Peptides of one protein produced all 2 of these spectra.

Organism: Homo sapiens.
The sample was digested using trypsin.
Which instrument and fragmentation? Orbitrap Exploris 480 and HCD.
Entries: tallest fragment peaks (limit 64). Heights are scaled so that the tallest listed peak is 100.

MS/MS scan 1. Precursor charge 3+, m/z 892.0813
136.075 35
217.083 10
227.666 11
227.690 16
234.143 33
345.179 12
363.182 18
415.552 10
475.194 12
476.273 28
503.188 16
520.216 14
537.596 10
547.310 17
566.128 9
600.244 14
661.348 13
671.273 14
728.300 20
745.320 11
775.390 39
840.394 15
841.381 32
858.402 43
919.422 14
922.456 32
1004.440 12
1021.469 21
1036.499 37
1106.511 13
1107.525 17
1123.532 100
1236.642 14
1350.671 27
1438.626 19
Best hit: QYNNPAGLYSSENISNFNNALESK (99%)
Assignments:
1123.532  y10
858.402  b8
775.390  y7
1036.499  y9
136.075  imm. Y
234.143  y2
922.456  y8
841.381  b8-NH3
476.273  y4
1350.671  y12
1021.469  b9
728.300  b7-NH3
1438.626  b13
363.182  y3
547.310  y5
503.188  b4-NH3
840.394  b8-H2O
1236.642  y11
671.273  b6-NH3
520.216  b4
600.244  b5-NH3
661.348  y6
1106.511  y10-NH3
1004.440  b9-NH3
345.179  y3-H2O
745.320  b7
217.083  int(SE)

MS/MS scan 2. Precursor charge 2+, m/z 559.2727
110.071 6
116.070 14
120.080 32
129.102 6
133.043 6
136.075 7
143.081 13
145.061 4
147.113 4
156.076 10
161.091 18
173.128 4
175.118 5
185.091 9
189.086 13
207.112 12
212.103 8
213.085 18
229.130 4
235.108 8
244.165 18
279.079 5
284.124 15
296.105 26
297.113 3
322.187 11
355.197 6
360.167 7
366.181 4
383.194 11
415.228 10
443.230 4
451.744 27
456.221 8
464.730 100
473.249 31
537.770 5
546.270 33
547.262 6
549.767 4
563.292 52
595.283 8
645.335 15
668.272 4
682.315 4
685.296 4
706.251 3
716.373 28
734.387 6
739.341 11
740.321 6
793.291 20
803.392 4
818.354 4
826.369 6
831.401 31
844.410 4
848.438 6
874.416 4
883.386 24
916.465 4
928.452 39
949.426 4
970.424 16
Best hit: GDPNK[Carbamyl]PSGFR (90%)
Assignments:
464.730  y8-NH3^2
563.292  y5
928.452  y8-NH3
546.270  y5-NH3
120.080  imm. F
473.249  y8^2
831.401  y7-NH3
716.373  y6-H2O
213.085  int(DP)
739.341  b7
322.187  y2
185.091  int(PS)
212.103  int(PN)
848.438  y7
734.387  y6
175.118  y1
145.061  a2

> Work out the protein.
PDZ and LIM domain protein 1 (PDLIM1, O00151).

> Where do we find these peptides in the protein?
QYNNPAGLYSSENISNFNNALESK (143-166), GDPNKPSGFR (229-238).

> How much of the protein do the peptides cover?
The coverage comes to 34 of 329 residues, or 10%.